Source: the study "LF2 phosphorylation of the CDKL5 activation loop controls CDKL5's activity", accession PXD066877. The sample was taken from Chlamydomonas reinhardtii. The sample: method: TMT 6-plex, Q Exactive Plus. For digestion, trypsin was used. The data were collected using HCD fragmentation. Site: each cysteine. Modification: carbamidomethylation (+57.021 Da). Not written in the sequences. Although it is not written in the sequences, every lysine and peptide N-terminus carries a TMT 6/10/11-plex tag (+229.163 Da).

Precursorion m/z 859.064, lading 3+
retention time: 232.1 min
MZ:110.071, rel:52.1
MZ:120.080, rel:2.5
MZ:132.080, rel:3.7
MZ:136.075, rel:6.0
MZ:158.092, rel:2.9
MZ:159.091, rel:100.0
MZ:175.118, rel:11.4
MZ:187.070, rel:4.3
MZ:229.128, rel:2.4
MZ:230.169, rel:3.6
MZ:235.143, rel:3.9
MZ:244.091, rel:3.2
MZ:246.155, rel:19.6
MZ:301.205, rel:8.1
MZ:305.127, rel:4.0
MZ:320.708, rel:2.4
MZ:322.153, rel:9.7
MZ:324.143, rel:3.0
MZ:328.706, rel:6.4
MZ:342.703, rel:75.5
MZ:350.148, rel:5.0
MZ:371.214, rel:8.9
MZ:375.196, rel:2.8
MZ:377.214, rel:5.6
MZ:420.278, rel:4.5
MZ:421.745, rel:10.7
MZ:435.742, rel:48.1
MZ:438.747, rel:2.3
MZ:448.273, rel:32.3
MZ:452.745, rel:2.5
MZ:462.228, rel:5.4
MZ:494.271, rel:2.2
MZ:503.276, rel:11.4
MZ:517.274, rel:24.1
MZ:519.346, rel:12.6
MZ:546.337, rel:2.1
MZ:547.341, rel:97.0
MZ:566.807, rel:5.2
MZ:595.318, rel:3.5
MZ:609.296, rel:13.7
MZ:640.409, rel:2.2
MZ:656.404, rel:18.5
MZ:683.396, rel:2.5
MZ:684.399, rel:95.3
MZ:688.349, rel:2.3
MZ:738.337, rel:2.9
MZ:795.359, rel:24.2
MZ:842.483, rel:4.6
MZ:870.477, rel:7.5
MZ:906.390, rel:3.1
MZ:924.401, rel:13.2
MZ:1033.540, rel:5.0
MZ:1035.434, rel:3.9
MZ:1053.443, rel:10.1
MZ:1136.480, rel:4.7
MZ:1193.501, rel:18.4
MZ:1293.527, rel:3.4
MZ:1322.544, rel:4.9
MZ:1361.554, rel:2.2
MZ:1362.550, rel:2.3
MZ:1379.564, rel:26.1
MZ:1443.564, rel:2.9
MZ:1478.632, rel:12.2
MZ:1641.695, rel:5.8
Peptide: AFVHWYVGEGM[+15.9949]EEGEFSEAR [0.99]
Modifications: oxidation on M11 | Molecular formula: C113[13C]4H164N27[15N]O36S | Calculated mass: 2574.1688 Da | Bond coverage: 18 of 19 | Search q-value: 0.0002
Matched peaks:
- 175.118: y1 +R
- 246.155: y2 +A
- 375.196: y3 +E
- 462.228: y4 +S
- 609.296: y5 +F
- 738.337: y6 +E
- 795.359: y7 +G
- 924.401: y8 +E
- 1053.443: y9 +E
- 1443.564: y13
- 301.205: b1 +A
- 448.273: b2 +F
- 547.341: b3 +V
- 684.399: b4 +H
- 342.703: b4(2+)
- 870.477: b5 +W
- 435.742: b5(2+)
- 1033.540: b6 +Y
- 517.274: b6(2+)
- 566.807: b7(2+) +V
- 595.318: b8(2+) +G
- 688.349: b10(2+) +EG
- 158.092: y1-17
- 229.128: y2-17
- 906.390: y8-18
- 1035.434: y9-18
- 1136.480: y10-64
- 1193.501: y11-64
- 1322.544: y12-64
- 1379.564: y13-64
- 1478.632: y14-64
- 1641.695: y15-64
- 420.278: a2
- 519.346: a3
- 656.404: a4
- 842.483: a5
- 187.070: internal GE
- 244.091: internal GEG
- 322.153: internal WY-28
- 324.143: internal HW
- 350.148: internal WY
- 110.071: immonium H
- 120.080: immonium F
- 136.075: immonium Y
- 159.091: immonium W
- 230.169: cleaved tag